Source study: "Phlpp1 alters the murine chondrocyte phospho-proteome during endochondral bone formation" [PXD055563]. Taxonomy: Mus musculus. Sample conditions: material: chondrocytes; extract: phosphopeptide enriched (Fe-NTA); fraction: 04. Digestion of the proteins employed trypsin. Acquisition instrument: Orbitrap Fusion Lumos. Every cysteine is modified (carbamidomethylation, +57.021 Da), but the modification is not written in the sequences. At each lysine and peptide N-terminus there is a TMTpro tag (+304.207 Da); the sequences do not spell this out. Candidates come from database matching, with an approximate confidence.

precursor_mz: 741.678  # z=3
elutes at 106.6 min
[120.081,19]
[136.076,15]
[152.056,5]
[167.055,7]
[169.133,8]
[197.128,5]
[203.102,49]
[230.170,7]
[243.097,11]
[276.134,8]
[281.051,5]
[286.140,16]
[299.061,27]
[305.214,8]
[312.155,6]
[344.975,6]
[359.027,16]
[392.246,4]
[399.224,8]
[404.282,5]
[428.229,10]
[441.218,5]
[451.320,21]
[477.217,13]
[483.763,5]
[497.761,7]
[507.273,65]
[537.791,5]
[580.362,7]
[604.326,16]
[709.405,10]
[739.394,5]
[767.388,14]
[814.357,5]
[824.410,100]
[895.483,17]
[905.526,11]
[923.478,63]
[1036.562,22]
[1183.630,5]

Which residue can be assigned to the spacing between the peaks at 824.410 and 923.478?
The step is 99.068; valine (V) has residue mass 99.068 and matches it.

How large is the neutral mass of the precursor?
With 1.00728 as the proton mass, (m/z − 1.00728) × 3 = 2222.012 Da.

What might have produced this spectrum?
SDPYGVIFQNGEDLT[Phospho]PS
Probability: 0.99
Could also be: none

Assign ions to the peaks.
120.081	immonium F
136.076	immonium Y
203.102	y2
276.134	int(FQ)
286.140	y3-98
305.214	tag ion
392.246	b1
399.224	y4-98
507.273	b2
604.326	b3
739.394	a4
767.388	b4
814.357	y8-98
824.410	b5
895.483	a6
923.478	b6
1036.562	b7
1183.630	b8

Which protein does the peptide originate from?
Ras and Rab interactor 2 (Rin2, Q9D684), residues 887 to 903.

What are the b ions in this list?
b1, b2, b3, b4, b5, b6, b7 and b8.

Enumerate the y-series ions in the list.
y2.

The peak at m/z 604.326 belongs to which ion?
That's b3 at m/z 604.326, in other words the first 3 residues (SDP), charge 1+.